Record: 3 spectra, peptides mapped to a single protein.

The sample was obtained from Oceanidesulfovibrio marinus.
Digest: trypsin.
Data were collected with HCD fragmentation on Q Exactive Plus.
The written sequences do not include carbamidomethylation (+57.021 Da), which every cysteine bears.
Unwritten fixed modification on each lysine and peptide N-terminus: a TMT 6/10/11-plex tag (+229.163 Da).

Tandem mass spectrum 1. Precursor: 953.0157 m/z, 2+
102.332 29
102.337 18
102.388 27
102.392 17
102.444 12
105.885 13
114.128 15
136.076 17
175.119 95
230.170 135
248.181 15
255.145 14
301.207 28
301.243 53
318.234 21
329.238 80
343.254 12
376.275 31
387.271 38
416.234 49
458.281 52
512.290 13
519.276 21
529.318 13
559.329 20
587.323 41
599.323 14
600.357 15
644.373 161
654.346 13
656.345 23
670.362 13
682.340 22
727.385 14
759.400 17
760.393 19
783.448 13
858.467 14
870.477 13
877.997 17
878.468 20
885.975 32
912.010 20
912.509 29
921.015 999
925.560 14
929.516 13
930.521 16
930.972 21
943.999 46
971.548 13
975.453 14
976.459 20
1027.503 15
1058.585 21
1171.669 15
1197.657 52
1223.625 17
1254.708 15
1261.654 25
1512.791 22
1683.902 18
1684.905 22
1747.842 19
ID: VEEM[+15.9949]LSLVDQELVR (high)
Peaks accounted for: 175.119 y1, 230.170 intact tag, 301.243 a1, 329.238 b1, 387.271 y3, 458.281 b2, 559.329 a3, 587.323 b3, 644.373 y5, 670.362 b4-CH4SO, 759.400 y6, 783.448 b5-CH4SO, 858.467 y7, 870.477 b6-CH4SO, 921.015 prec-CH4SO++, 943.999 prec-H2O++, 971.548 y8, 1058.585 y9, 1171.669 y10, 1197.657 b9-CH4SO, 1254.708 y11-CH4SO, 1261.654 b9, 1512.791 y13-CH4SO

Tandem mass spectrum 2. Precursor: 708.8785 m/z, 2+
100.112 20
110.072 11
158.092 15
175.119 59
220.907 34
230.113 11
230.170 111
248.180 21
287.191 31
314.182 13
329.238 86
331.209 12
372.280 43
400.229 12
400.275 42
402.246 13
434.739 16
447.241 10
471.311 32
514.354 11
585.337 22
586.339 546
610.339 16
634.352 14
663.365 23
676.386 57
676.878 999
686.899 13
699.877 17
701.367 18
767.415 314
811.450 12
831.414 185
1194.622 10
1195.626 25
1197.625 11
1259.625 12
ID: GIADPQGM[+15.9949]AGVR (high)
Peaks accounted for: 158.092 y1-NH3, 175.119 y1, 230.170 intact tag, 287.191 b1, 314.182 y3-NH3, 331.209 y3, 372.280 a2, 400.275 b2, 402.246 y4, 471.311 b3, 586.339 b4, 676.878 prec-CH4SO++, 699.877 prec-H2O++, 767.415 y8-CH4SO, 811.450 b6, 831.414 y8

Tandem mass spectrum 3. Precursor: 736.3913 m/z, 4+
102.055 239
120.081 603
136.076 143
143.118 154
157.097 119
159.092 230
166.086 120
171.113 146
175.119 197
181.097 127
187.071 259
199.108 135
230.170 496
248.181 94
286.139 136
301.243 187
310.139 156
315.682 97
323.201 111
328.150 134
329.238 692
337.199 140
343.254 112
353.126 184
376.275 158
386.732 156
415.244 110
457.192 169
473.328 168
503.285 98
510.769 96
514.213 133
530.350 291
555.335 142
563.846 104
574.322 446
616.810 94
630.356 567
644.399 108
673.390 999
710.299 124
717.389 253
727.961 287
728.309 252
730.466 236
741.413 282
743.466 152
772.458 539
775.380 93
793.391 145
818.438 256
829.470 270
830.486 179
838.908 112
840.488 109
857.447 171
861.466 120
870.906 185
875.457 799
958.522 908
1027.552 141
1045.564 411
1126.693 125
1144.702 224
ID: ICAVVGEPTEEGVDIVGIGTSPSTGLR (high)
Peaks accounted for: 102.055 immonium E, 143.118 internal AV-CO, 157.097 internal VG, 171.113 internal AV, 175.119 y1, 181.097 internal PT-H2O, 187.071 internal GE, 199.108 internal PT, 230.170 intact tag, 286.139 internal VGE, 310.139 internal EPT-H2O, 315.682 y6++, 328.150 internal EPT, 343.254 b1, 457.192 internal EPTE, 503.285 b2, 514.213 internal PTEEG, 574.322 b3, 630.356 y6, 673.390 b4, 717.389 y7, 772.458 b5, 818.438 y8, 857.447 y9-H2O, 875.457 y9, 958.522 b7, 1027.552 y11-H2O, 1045.564 y11

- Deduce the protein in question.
  Cell division protein FtsA (ftsA, A0A6P1ZMZ6).

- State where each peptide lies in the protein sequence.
  ICAVVGEPTEEGVDIVGIGTSPSTGLR (17-43), GIADPQGMAGVR (138-149), VEEMLSLVDQELVR (297-310).

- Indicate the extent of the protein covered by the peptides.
  That is 53 of 408 residues, so 13%.